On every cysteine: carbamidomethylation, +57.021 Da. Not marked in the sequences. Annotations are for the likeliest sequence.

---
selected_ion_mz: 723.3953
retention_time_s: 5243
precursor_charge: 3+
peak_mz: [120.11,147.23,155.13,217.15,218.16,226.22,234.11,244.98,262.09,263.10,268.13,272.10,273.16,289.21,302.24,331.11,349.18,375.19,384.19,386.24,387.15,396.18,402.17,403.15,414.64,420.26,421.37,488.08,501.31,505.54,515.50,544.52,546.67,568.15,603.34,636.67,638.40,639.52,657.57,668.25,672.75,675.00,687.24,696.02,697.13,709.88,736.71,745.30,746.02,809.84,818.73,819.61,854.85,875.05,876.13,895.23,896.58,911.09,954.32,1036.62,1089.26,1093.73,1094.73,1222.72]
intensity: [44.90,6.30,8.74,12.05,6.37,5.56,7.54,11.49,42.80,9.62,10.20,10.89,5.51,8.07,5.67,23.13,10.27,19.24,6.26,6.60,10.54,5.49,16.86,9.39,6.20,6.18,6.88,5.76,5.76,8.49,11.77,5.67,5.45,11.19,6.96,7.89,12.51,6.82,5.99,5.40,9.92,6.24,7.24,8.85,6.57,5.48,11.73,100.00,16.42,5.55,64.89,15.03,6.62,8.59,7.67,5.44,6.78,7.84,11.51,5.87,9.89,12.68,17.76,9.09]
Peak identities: immonium F 120.11, y1 147.23, a2 234.11, b2 262.09, y3-NH3 272.10, y3 289.21, b3-H2O 331.11, b3 349.18, y4-H2O 384.19, y4 or b4-H2O 402.17, b4 420.26, y5 501.31, y6 638.40, y6 iso1 639.52, y15(2+) 745.30, y16(2+) 818.73, y17(2+) or b17-H2O(2+) 875.05, y19(2+) 954.32, y10 1036.62, y11 1093.73
Proposed peptide: FNSAIFPGLQGGPLMHVIAAK
P(correct): 99%
PTMs: none
Bonds covered: 11 of 20
Organism: Methylorubrum extorquens
Observed mass: 2167.164 Da
Order not fixed by the main ion series: F1-N2, P7-Q10, G12-M15, V17-I18

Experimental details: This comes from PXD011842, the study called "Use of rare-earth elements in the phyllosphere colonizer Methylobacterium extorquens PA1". Origin (species): Methylorubrum extorquens PA1. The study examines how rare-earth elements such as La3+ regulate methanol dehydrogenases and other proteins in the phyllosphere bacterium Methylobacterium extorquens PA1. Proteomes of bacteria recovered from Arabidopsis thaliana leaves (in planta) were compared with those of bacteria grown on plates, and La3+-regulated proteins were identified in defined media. Sample details: strain: PA1; material: bacterial cells. The proteins had been digested by trypsin. The instrument in this experiment was Orbitrap Fusion; ions were fragmented by HCD. Fragment tolerance: 0.5 m/z.